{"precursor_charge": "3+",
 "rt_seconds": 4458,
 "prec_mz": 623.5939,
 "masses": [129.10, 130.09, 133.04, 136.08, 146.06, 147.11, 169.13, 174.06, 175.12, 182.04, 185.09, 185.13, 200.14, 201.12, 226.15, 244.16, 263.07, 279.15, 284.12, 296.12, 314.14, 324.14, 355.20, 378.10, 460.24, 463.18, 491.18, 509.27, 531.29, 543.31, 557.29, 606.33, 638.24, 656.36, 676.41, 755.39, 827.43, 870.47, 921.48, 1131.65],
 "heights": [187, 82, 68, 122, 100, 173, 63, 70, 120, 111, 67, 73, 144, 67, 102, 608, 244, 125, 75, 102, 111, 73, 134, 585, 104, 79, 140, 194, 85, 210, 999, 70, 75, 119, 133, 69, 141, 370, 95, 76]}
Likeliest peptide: DDM[Oxidation]IFEDC[Carbamidomethyl]GNVPSEPK, 98%
Calculated mass: 1867.7604 Da
Error: -0.3 ppm
Explained intensity: 65%
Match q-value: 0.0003
Neutral mass: 1867.760 Da
Order not shown by the fragments: D1-M3, E6-C8, G9-N10, S13-E14
Peak annotations:
m/z 129.10: y1-H2O
m/z 130.09: y1-NH3
m/z 133.04: imm. C(cam)
m/z 147.11: y1
m/z 185.09: int(PS)
m/z 226.15: y2-H2O
m/z 244.16: y2
m/z 263.07: int(DM[Oxidation])
m/z 279.15: y5++
m/z 296.12: int(PSE-H2O)
m/z 314.14: int(PSE)
m/z 355.20: y3-H2O
m/z 378.10: b3
m/z 460.24: y4
m/z 463.18: a4
m/z 491.18: b4
m/z 557.29: y5
m/z 638.24: b5
m/z 656.36: y6
m/z 827.43: y8

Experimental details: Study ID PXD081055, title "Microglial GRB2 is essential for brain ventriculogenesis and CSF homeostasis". Origin (species): Mus musculus. Sample conditions: material: whole brain; genotype: wild type (Grb2 fl/fl control). Protein digestion was performed with trypsin. For these measurements the instrument was Q Exactive Plus and fragmentation was done by HCD.